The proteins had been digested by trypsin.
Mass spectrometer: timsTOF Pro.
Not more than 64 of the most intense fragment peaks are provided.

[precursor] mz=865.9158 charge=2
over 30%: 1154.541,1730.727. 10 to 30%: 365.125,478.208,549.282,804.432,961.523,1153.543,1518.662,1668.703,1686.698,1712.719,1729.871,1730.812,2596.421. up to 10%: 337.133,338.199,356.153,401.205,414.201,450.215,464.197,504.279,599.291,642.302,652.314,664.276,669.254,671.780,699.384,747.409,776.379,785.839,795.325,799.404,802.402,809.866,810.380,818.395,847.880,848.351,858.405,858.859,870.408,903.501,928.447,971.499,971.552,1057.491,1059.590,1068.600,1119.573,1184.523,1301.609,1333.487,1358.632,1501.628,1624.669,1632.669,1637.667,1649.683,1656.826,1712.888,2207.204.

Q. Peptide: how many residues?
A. 14 amino acid residues.

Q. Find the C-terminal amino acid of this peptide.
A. The residue is arginine (R).

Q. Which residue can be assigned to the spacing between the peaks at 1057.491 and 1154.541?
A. The spacing of 97.050 matches proline (P), whose residue mass is 97.053.

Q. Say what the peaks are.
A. 1154.54: y9, 1730.81: parent, 1518.66: y12, 365.13: internal-C(cam)GF, 1358.63: y11, 1501.63: y12-NH3, 799.40: y6, 599.29: y4, 1057.49: y8, 1301.61: y10, 928.45: y7, 642.30: y10-H2O++, 464.20: internal-VC(cam)GF

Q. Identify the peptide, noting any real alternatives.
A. LVC(cam)GFPEESLYFNR (99%)
Apparently also in the isolation window: MSSSFEVGVGPFGAVTR (2+, m/z 864.42): 669.25: b6, 747.41: y7, 804.43: y8, 903.50: y9, 1059.59: y11